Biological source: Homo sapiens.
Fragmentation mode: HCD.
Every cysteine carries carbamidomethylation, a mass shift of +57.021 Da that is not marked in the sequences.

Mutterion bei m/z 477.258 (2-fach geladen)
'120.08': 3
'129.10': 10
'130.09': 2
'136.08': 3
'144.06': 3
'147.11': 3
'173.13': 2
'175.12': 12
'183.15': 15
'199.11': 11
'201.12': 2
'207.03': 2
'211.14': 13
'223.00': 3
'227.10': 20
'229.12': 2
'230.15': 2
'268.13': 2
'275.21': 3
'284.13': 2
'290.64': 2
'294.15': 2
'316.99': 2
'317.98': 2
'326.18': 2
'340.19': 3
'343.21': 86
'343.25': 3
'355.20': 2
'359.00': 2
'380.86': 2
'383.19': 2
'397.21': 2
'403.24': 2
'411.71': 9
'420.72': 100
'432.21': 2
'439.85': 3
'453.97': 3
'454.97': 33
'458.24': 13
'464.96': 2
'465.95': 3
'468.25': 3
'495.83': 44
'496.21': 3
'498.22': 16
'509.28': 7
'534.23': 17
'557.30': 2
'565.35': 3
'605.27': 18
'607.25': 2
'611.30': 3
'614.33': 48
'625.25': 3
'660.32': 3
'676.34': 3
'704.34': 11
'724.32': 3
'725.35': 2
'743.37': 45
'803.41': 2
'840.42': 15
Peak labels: y1 +R at 175.12, y3 +PA at 343.21, y4 +D at 458.24, y5 +V at 557.30, y6 +G at 614.33, y7 +E at 743.37, y8 +P at 840.42, y8^2 at 420.72, b2 +LP at 211.14, b3 +E at 340.19, b4 +G at 397.21, b6 +VD at 611.30, y3-NH3 at 326.18, y8-H2O^2 at 411.71, a2 at 183.15, internal PE-CO at 199.11, internal PE at 227.10, internal PEG at 284.13, internal PEGV at 383.19, internal PEGVD at 498.22
Putative peptide: LPEGVDPAR
Confidence: confident, 99%
Lower-ranked matches: none found
Mods: none
Share of listed intensity explained: 65%
Bond coverage: 7 of 8
Precursor neutral mass: 952.501 Da
Order not shown by the fragments: P7-A8